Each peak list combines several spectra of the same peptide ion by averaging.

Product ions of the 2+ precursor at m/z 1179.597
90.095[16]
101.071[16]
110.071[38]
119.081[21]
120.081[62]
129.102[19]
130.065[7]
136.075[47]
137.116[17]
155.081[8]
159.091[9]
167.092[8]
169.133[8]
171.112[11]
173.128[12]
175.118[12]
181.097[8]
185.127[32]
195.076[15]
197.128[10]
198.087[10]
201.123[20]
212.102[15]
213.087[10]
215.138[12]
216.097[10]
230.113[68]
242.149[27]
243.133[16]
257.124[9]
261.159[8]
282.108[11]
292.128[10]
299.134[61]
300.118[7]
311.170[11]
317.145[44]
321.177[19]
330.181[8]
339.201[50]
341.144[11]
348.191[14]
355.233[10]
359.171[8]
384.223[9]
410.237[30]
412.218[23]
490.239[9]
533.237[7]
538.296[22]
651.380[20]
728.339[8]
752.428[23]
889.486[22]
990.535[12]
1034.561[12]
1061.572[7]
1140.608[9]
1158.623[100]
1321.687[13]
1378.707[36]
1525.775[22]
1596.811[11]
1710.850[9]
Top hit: TQSLFANAFGYPATHTIQAPGR(+10.01) (confidence 99%)
Mods: a heavy SILAC label on R22 | Bond coverage: 18 of 21 | Source protein: Galactokinase (galK, P0A6T3)
Matched peaks:
101.071: Imm-Q
110.071: Imm-H
120.081: Imm-F
136.075: Imm-Y
155.081: internal PG
173.128: internal SL-CO
185.127: y1
197.128: internal TI-H2O
198.087: internal QS-H2O
201.123: internal SL
212.102: b2-H2O
213.087: b2-NH3
215.138: internal TI
216.097: internal QS
230.113: b2
242.149: y2
257.124: internal ANA
261.159: internal LF
299.134: b3-H2O
300.118: b3-NH3
317.145: b3
330.181: internal SLF-H2O
339.201: y3
348.191: internal SLF
410.237: y4
412.218: b4-H2O
538.296: y5
651.380: y6
752.428: y7
889.486: y8
990.535: y9
1061.572: y10
1140.608: y11-H2O
1158.623: y11
1321.687: y12
1378.707: y13
1525.775: y14
1596.811: y15
1710.850: y16

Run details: The sample was prepared from Escherichia coli. The experiment used HCD for fragmentation.